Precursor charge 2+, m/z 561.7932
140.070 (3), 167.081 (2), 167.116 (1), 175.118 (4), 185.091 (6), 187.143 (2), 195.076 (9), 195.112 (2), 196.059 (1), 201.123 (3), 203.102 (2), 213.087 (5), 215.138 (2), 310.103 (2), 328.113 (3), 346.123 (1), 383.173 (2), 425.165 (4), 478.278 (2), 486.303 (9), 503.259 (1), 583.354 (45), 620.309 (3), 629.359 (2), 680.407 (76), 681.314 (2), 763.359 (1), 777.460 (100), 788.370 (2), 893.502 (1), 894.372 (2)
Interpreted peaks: y7 at 777.46, y6 at 680.41, y5 at 583.35, y4 at 486.30, b2-H2O at 213.09, y1 at 175.12, b4-H2O at 425.17, b3-H2O at 328.11, a2 at 203.10, int(PP) at 195.11, int(LT-CO) at 187.14, int(LT) at 215.14, int(PP-CO) at 167.12, b3 at 346.12
Plausible peptides:
- ETDPPPPLTR | secure
Modifications: none
Molecular formula: C49H79N13O17
Calculated mass: 1121.5717 Da
Error: +0.1 ppm
Intensity explained: 85%
Cleavages seen: 5 of 9
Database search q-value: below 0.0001
Protein: Protein ITPRID2 (ITPRID2, P28290)
Taxon: Homo sapiens

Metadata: Sample species: Homo sapiens. Recorded for this sample: strain: HCT116; material: cells; treatment: doxorubicin and biotin; dose: doxorubicin 1 µM; biotin 50 µM; time: 24 h; medium: McCoy's 5A with dialyzed FBS; extract: streptavidin enrichment of biotinylated proteins. Digestion protease: trypsin. Instrument of acquisition: Q Exactive. Fragments with a clear isotope pattern were recalculated as singly charged ions.